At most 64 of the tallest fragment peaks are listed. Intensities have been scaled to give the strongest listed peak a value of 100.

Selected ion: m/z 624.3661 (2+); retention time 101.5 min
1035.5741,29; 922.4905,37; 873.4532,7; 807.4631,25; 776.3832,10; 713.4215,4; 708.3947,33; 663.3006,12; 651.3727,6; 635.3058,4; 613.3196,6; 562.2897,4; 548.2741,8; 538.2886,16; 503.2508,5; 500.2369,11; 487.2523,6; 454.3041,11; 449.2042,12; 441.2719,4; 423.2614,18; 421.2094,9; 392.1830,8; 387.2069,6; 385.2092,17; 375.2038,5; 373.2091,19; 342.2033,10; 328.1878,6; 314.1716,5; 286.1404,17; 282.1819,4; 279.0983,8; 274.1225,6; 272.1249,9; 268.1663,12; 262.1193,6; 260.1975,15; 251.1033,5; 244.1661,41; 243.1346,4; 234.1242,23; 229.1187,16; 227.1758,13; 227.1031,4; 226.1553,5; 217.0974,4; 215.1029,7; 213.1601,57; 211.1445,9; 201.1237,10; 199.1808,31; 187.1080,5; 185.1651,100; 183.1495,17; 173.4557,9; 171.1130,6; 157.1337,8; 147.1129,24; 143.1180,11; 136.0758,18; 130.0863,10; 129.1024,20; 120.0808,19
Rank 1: VLIDVGLDYIK - 99%
Precursor mass error: +0.3 ppm
Backbone bonds with an ion: 9 of 10
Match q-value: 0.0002
From protein: UvrABC system protein A (uvrA, D5RCJ7)
Residues: 827-837
Taxon: Fusobacterium nucleatum
Neutral mass: 1246.718 Da
Fragment matches: y1 (147.1129) | y2 (260.1975) | y3 (423.2614) | y4 (538.2886) | y5 (651.3727) | y6 (708.3947) | y7 (807.4631) | y8 (922.4905) | y9 (1035.5741) | b2 (213.1601) | b4 (441.2719) | y1-H2O (129.1024) | y1-NH3 (130.0863) | a2 (185.1651) | int(GL-CO) (143.1180) | int(GL) (171.1130) | int(DV-CO) (187.1080) | int(LI-CO) (199.1808) | int(ID-CO) (201.1237) | int(DV) (215.1029) | int(LI) (227.1758) | int(ID) (229.1187) | int(DY-CO) (251.1033) | int(DVG) (272.1249) | int(DY) (279.0983) | int(GLD) (286.1404) | int(IDV) (328.1878) | int(LID) (342.2033) | int(IDVG) (385.2092) | int(LDY) (392.1830) | int(GLDY) (449.2042) | imm. Y (136.0758)
Another precursor seems to contribute: NFLC(cam)LLNPEK (2+), giving b2 (262.1193) | y3 (373.2091) | b3 (375.2038) | y4 (487.2523) | y6 (713.4215) | y7 (873.4532)

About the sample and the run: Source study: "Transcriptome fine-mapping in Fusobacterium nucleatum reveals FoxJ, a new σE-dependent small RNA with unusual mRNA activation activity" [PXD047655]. Sample organism: Fusobacterium nucleatum subsp. nucleatum ATCC 23726. Conditions of this sample: strain: ATCC 23726; material: cells; genome: NZ_CP028109.1. Proteolysis: trypsin. Acquired on Orbitrap Fusion with HCD.